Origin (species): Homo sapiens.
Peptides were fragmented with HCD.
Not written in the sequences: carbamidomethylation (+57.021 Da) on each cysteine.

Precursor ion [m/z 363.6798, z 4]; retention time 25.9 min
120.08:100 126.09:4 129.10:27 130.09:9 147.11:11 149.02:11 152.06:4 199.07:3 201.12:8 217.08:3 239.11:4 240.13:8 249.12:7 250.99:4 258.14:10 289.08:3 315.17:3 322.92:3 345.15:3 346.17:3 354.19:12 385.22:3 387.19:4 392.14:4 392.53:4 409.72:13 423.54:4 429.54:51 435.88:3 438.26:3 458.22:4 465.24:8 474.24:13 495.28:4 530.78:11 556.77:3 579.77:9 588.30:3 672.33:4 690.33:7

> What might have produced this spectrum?
FEDLEKEREEK
Probability correct: 99%
Not ruled out: none close

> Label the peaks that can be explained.
120.08 = Imm-F; 129.10 = y1-H2O; 474.24 = y7^2+; 409.72 = y6^2+; 354.19 = y8^3+; 530.78 = y8^2+; 147.11 = y1; 258.14 = y2-H2O; 130.09 = y1-NH3; 579.77 = b9-H2O^2+; 465.24 = y7-H2O^2+; 249.12 = a2; 690.33 = y5; 392.14 = b3; 392.53 = y9^3+; 672.33 = y5-H2O; 387.19 = y3-H2O; 588.30 = y9^2+